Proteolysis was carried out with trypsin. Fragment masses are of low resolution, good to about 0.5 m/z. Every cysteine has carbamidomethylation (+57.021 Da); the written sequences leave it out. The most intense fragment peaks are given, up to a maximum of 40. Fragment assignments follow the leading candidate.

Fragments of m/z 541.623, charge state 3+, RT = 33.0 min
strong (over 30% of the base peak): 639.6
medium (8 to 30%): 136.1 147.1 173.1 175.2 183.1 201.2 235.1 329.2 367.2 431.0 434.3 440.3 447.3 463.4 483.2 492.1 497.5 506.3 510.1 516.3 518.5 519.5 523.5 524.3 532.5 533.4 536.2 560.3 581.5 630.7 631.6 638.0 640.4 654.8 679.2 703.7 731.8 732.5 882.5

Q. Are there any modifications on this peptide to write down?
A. No, nothing to report.

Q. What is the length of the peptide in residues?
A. It has 14 residues.

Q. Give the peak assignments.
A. y1 +R at 175.2 | y4 +NTG at 447.3 | y5 +I at 560.3 | y11²⁺ at 639.6 | y12²⁺ +Q at 703.7 | b9²⁺ at 532.5 | b3-NH3 at 329.2 | b9-H2O²⁺ at 523.5

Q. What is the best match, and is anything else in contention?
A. CGQPIRLTHINTGR
Certainty: 99%

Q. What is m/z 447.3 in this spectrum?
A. mz=447.3; ion=y4; description=the last 4 residues (NTGR), charge 1+

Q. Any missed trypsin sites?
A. After R6; 1 in total.

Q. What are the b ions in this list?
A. b9.